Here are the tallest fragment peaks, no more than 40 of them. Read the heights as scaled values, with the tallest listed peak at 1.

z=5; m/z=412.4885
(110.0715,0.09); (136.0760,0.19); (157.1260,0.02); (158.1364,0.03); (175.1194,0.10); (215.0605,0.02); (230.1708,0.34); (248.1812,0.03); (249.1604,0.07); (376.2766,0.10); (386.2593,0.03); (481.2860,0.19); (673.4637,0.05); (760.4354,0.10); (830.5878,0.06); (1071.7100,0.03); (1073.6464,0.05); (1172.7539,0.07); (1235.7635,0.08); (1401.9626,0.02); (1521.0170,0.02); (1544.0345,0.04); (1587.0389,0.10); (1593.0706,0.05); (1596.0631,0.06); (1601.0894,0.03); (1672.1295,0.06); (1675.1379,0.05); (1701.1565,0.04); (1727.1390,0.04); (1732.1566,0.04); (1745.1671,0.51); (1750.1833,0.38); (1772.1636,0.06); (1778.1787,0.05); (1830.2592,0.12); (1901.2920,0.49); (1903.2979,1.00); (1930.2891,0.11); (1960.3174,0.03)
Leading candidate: (+229.16)-AK(+229.16)AAAK(+229.16)PK(+229.16)K(+229.16)
Posterior probability: 90%
Modifications: a TMT 6/10/11-plex tag on the N-terminus, a TMT 6/10/11-plex tag on K2, a TMT 6/10/11-plex tag on K6, a TMT 6/10/11-plex tag on K8 and a TMT 6/10/11-plex tag on K9
Elemental formula: C81[13C]20H177N18[15N]5O20
Mass error: -0.1 ppm
Share of listed intensity explained: 10%
Backbone bonds with an ion: 2 of 8
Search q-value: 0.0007
Species: Homo sapiens
Precursor neutral mass: 2057.406 Da
Residues whose order the peaks leave open: A1-K6, P7-K8
Fragment matches: 230.1708 intact tag, 376.2766 y1, 830.5878 y3

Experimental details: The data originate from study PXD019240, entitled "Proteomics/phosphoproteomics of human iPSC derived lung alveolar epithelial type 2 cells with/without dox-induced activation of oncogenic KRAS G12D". Taxonomy: Homo sapiens. Sample details: strain: iPSC line with NKX2-1 GFP and SFTPC tdTomato reporters; material: iPSC-derived alveolar epithelial type 2 cells; genotype: doxycycline-inducible KRAS G12D in AAVS1; extract: whole proteome; tmt mix: doxycycline vs vehicle. Proteolysis was carried out with trypsin. Instrument = Q Exactive HF-X. Peaks come from MaxQuant's processed lists, in which most multiply charged fragments are given as 1+.